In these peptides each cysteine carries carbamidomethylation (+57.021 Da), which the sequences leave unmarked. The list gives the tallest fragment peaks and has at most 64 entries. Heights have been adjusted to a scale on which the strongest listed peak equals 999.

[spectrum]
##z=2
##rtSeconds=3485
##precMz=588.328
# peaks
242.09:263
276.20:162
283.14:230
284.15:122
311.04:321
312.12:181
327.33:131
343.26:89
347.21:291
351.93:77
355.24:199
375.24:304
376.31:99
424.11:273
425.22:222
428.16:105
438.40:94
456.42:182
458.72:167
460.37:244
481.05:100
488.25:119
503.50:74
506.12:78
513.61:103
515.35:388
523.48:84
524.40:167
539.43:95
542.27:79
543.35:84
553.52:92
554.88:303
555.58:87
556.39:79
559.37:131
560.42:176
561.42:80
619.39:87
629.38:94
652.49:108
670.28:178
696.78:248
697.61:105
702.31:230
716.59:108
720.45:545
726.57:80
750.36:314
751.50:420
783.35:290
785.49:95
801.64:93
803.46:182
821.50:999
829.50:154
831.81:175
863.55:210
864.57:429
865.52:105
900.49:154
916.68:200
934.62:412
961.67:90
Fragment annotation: 242.09 -> b3, 327.33 -> a4, 351.93 -> y6-H2O²⁺, 355.24 -> b4, 375.24 -> y3, 376.31 -> y3 M+1, 438.40 -> b5-H2O, 456.42 -> b5, 488.25 -> y4, 524.40 -> y9²⁺, 539.43 -> b6-H2O, 619.39 -> y5, 720.45 -> y6, 801.64 -> b8, 803.46 -> y7-H2O, 821.50 -> y7, 934.62 -> y8
Peptide call: GAILTTMLAT[Formyl]R
Assignment confidence: very weak, 25%
Alternative assignments: GAILTT[Formyl]MLATR (very weak, 15%)
Measured neutral mass: 1174.641 Da

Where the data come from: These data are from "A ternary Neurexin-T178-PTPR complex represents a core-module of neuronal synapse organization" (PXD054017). The study covers Mus musculus and Rattus norvegicus. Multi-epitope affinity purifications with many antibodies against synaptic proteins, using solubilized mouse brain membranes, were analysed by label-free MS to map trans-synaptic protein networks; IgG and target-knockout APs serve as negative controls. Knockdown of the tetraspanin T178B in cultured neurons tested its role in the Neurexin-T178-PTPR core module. Sample conditions: material: brain membrane fraction; treatment: control IgG affinity purification; method: Orbitrap Elite, CID top10. Proteolysis was carried out with trypsin. Note that fragmentation was by CID. Fragment masses are of low resolution, good to about 0.5 m/z.